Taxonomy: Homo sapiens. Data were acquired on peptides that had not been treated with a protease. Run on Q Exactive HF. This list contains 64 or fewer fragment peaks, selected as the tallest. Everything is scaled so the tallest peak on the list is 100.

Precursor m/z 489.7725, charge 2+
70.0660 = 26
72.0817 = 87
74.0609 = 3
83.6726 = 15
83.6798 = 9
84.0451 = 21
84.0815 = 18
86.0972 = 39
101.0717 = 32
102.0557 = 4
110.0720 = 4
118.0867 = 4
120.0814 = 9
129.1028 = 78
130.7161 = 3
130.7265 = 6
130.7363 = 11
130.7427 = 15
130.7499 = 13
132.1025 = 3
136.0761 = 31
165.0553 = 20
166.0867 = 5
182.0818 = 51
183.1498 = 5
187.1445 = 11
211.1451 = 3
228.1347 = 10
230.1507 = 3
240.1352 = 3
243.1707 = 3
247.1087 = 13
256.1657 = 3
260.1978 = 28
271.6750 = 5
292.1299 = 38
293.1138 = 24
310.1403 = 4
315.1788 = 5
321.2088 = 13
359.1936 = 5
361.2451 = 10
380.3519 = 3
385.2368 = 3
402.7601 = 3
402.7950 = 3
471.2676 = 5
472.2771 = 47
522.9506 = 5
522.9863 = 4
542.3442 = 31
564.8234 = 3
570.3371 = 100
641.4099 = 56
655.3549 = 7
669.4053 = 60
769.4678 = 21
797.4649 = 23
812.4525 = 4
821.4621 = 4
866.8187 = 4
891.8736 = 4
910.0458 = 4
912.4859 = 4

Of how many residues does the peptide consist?
9 amino acid residues.

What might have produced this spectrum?
- GTRVGVVQY (0.99)

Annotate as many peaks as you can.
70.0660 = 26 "?"
72.0817 = 87 "imm. V"
74.0609 = 3 "imm. T"
83.6726 = 15 "?"
83.6798 = 9 "?"
84.0451 = 21 "imm. Q-17"
84.0815 = 18 "?"
86.0972 = 39 "?"
101.0717 = 32 "imm. Q"
102.0557 = 4 "?"
110.0720 = 4 "?"
118.0867 = 4 "?"
120.0814 = 9 "?"
129.1028 = 78 "?"
130.7161 = 3 "?"
130.7265 = 6 "?"
130.7363 = 11 "?"
130.7427 = 15 "?"
130.7499 = 13 "?"
132.1025 = 3 "?"
136.0761 = 31 "imm. Y"
165.0553 = 20 "?"
166.0867 = 5 "?"
182.0818 = 51 "y1"
183.1498 = 5 "?"
187.1445 = 11 "?"
211.1451 = 3 "?"
228.1347 = 10 "?"
230.1507 = 3 "?"
240.1352 = 3 "?"
243.1707 = 3 "?"
247.1087 = 13 "?"
256.1657 = 3 "int. VGV"
260.1978 = 28 "?"
271.6750 = 5 "?"
292.1299 = 38 "y2-18"
293.1138 = 24 "y2-17"
310.1403 = 4 "y2"
315.1788 = 5 "b3"
321.2088 = 13 "?"
359.1936 = 5 "?"
361.2451 = 10 "?"
380.3519 = 3 "?"
385.2368 = 3 "?"
402.7601 = 3 "?"
402.7950 = 3 "?"
471.2676 = 5 "b5"
472.2771 = 47 "?"
522.9506 = 5 "?"
522.9863 = 4 "?"
542.3442 = 31 "a6"
564.8234 = 3 "?"
570.3371 = 100 "b6"
641.4099 = 56 "a7"
655.3549 = 7 "?"
669.4053 = 60 "b7"
769.4678 = 21 "a8"
797.4649 = 23 "b8"
812.4525 = 4 "?"
821.4621 = 4 "?"
866.8187 = 4 "?"
891.8736 = 4 "?"
910.0458 = 4 "?"
912.4859 = 4 "?"